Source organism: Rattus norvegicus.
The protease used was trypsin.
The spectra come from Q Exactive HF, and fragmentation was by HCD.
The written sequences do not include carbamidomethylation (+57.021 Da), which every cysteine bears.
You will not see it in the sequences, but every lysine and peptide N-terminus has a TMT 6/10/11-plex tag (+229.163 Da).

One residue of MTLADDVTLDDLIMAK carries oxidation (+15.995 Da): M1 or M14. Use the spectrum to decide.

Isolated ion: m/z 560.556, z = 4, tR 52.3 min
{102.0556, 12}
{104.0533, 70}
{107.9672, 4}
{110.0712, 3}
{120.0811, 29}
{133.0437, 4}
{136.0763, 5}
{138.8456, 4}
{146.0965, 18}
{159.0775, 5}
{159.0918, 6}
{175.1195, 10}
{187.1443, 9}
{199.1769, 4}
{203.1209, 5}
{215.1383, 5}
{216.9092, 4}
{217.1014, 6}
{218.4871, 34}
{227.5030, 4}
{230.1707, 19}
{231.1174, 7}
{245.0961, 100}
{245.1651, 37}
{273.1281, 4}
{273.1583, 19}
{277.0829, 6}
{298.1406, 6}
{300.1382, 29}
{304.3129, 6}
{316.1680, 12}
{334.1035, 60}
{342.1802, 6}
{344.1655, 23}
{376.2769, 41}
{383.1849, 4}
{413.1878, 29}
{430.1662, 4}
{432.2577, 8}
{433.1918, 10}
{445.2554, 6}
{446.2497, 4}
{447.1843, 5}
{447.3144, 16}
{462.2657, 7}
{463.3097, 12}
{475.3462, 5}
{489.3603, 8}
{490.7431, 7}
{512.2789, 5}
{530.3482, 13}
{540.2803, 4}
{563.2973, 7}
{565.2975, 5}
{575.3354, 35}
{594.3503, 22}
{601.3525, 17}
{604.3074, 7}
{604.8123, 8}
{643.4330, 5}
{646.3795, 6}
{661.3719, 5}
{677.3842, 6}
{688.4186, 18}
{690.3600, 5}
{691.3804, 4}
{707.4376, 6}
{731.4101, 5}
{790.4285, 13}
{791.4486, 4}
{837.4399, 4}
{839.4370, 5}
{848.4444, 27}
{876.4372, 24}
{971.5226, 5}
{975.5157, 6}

Agreement with b3 at 575.3354, y3 at 594.3503 and b6 at 876.4372 is found for M14 but not for M1. The peptide is MTLADDVTLDDLIM[Oxidation]AK, with the modification on M14.

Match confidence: high
Identified fragments: immonium M 104.0533; whole tag 230.1707; y1 376.2769; y2 447.3144; b2 462.2657; y3-CH4SO 530.3482; b3 575.3354; y3 594.3503; y4-CH4SO 643.4330; b4 646.3795; y4 707.4376; a6 848.4444; b6 876.4372; b7 975.5157